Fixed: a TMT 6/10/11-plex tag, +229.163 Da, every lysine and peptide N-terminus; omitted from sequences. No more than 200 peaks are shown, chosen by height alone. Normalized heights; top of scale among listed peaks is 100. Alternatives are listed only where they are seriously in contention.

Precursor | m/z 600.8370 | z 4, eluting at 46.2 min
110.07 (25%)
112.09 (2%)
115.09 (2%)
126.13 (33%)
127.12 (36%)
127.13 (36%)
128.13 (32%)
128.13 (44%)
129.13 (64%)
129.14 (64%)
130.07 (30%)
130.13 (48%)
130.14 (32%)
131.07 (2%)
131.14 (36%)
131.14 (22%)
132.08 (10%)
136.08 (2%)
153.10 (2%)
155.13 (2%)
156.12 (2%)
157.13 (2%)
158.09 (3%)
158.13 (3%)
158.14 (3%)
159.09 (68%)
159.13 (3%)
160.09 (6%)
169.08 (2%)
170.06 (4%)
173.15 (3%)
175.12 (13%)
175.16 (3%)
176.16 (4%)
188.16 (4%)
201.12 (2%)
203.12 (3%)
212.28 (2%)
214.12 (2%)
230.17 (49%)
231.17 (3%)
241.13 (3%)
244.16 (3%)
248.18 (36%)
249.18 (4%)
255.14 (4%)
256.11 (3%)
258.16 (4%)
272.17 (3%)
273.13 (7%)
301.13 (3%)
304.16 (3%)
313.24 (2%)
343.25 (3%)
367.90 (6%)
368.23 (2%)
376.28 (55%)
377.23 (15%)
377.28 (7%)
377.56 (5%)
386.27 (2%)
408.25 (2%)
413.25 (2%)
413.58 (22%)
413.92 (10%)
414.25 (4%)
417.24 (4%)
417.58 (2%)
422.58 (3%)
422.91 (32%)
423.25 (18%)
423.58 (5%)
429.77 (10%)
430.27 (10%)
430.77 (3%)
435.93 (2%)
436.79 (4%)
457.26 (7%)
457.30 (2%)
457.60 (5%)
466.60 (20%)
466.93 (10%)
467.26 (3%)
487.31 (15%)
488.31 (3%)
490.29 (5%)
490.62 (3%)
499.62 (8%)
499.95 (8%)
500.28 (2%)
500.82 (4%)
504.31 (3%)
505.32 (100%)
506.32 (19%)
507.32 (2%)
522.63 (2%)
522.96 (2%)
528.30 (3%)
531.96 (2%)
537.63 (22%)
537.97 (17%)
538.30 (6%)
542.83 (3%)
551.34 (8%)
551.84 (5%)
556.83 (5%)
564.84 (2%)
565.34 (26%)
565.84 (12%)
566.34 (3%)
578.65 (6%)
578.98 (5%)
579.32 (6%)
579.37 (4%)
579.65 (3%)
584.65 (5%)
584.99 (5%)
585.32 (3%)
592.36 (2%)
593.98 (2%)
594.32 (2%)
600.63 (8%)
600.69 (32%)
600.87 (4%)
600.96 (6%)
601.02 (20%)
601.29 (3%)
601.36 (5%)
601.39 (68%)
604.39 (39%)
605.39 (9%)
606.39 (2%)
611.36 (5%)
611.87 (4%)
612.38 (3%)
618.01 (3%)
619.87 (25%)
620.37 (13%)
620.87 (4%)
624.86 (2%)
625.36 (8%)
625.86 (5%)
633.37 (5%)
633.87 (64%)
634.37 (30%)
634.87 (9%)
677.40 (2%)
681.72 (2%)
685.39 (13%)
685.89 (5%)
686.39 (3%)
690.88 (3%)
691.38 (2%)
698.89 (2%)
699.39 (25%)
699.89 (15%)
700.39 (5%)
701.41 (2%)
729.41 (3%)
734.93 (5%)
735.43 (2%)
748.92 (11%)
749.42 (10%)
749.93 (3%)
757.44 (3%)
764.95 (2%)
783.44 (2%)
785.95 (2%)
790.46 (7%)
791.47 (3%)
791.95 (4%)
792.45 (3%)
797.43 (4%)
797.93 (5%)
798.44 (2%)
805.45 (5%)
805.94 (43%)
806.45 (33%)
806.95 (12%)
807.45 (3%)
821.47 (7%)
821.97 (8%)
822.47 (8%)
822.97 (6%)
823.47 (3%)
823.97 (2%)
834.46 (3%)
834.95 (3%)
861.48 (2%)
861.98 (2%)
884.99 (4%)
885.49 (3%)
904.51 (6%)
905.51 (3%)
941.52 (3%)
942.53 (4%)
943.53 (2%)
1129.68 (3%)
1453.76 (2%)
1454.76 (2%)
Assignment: RKEQEHMVNWVEK
How sure: 99%
Formula: C98[13C]12H177N26[15N]3O28S; Mass error: -6.8 ppm; Backbone bonds with an ion: 11 of 12; Stretches of unproven order: K2-E3
What each peak is: Imm-H at 110.07; Imm-R-17 at 112.09; reporter at 126.13; reporter at 127.12; reporter at 127.13; reporter at 128.13; reporter at 128.13; reporter at 129.13; reporter at 129.14; reporter at 130.13; reporter at 130.14; reporter at 131.14; reporter at 131.14; Imm-W at 159.09; Imm-W 13C at 160.09; VN internal at 214.12; cleaved tag at 230.17; cleaved tag 13C at 231.17; y2-18^2+ at 244.16; NW-28 internal at 273.13; NW internal at 301.13; y1 at 376.28; b5^3+ at 377.23; y1 13C at 377.28; b5^3+ 13C at 377.56; b1 at 386.27; b6^3+ at 422.91; b6^3+ 13C at 423.25; b6^3+ 13C2 at 423.58; b3^2+ at 436.79; b7^3+ at 466.60; b7^3+ 13C at 466.93; b7^3+ 13C2 at 467.26; y2-18 at 487.31; y2-18 13C at 488.31; b8^3+ at 499.62; b8^3+ 13C at 499.95; b8^3+ 13C2 at 500.28; b4^2+ at 500.82; y2 at 505.32; y2 13C at 506.32; y2 13C2 at 507.32; b9^3+ at 537.63; b9^3+ 13C at 537.97; b9^3+ 13C2 at 538.30; b5-17^2+ at 556.83; b5^2+ at 565.34; b5^2+ 13C at 565.84; b5^2+ 13C2 at 566.34; y3 at 604.39; y3 13C at 605.39; y3 13C2 at 606.39; b6-18^2+ at 624.86; b6-17^2+ at 625.36; b6-17^2+ 13C at 625.86; b6^2+ at 633.87; b6^2+ 13C at 634.37; b6^2+ 13C2 at 634.87; b7-17^2+ at 690.88; b7-17^2+ 13C at 691.38; b7^2+ at 699.39; b7^2+ 13C at 699.89; b7^2+ 13C2 at 700.39; b8^2+ at 748.92; b8^2+ 13C at 749.42; b8^2+ 13C2 at 749.93; y4 at 790.46; y4 13C at 791.47; b9-17^2+ at 797.43; b9-17^2+ 13C at 797.93; b9-17^2+ 13C2 at 798.44; b9^2+ at 805.94; b9^2+ 13C at 806.45; b9^2+ 13C2 at 806.95; b9^2+ 13C3 at 807.45; y5 at 904.51; y5 13C at 905.51; b5 at 1129.68

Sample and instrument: In terms of species, the sample is from Equus caballus. Sample details: strain: Thoroughbred; material: gluteus medius muscle; mixed groups: 5 RER-susceptible and 5 control horses in one TMT11 multiplex. Digestion enzyme: trypsin. Data were collected on Q Exactive HF.